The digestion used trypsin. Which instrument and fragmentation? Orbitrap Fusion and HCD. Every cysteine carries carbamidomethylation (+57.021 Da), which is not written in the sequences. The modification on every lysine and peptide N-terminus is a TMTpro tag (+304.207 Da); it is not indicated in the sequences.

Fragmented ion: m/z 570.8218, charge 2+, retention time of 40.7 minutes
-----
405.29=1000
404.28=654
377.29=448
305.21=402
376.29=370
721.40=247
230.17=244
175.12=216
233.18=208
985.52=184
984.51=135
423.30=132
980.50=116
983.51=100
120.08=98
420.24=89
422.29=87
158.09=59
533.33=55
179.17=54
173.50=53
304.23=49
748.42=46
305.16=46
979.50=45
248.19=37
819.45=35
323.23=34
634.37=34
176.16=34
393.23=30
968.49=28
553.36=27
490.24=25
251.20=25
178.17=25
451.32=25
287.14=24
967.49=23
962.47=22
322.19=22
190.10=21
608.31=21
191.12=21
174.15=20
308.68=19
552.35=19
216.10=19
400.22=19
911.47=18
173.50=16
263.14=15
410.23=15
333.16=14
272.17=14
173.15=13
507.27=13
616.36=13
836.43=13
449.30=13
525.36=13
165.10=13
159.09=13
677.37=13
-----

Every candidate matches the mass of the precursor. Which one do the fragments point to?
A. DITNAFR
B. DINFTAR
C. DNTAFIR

Selected: A, DITNAFR. Matched b and y ions stand at 11 for A, 5 for B and 3 for C.

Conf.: 99%
Annotated peaks:
175.12  y1+
322.19  y2+
393.23  y3+
507.27  y4+
608.31  y5+
721.40  y6+
420.24  b1+
533.33  b2+
634.37  b3+
748.42  b4+
819.45  b5+
158.09  y1-NH3+
305.16  y2-NH3+
490.24  y4-NH3+
616.36  b3-H2O+
120.08  immonium F
305.21  tag ion